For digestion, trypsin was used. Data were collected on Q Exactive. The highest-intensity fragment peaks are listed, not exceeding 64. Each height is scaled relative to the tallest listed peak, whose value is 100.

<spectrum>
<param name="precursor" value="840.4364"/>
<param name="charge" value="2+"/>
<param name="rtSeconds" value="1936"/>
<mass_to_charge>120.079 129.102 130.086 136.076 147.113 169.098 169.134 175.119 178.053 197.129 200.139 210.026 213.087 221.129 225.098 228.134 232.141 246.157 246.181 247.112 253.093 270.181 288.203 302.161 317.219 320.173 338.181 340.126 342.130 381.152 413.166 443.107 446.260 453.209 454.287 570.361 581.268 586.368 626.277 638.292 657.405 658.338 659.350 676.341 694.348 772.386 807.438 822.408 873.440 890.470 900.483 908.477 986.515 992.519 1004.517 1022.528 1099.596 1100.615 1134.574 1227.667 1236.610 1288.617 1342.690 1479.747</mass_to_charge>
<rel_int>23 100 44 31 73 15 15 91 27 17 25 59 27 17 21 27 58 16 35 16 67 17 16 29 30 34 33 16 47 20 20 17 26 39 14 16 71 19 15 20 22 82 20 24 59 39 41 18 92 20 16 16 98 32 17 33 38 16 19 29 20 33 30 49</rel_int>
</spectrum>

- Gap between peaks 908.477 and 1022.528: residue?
  The interval measures 114.051 and matches asparagine (N), residue mass 114.043.

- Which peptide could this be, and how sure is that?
  LSHDQLLTNPDEAVK, 99%

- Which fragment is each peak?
  y1-H2O+: 129.102
y1-NH3+: 130.086
y1+: 147.113
int PD: 213.087
int SH: 225.098
y2+: 246.181
int HD: 253.093
y3+: 317.219
b3-H2O+: 320.173
b3+: 338.181
int SHD: 340.126
int PDE: 342.130
int HDQ: 381.152
int PDEA: 413.166
y4+: 446.260
b4+: 453.209
b5+: 581.268
y6+: 658.338
b6-H2O+: 676.341
b6+: 694.348
y7+: 772.386
b7+: 807.438
y8+: 873.440
b8-H2O+: 890.470
b8+: 908.477
y9+: 986.515
b9-H2O+: 1004.517
b9+: 1022.528
y10+: 1099.596
y11+: 1227.667
y12+: 1342.690
y13+: 1479.747

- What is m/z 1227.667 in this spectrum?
  Peak at m/z 1227.667, assigned y11+: the last 11 residues (QLLTNPDEAVK), charge 1+.

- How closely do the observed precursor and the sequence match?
  Theoretical m/z = 840.4336, thus error = +3.4 ppm.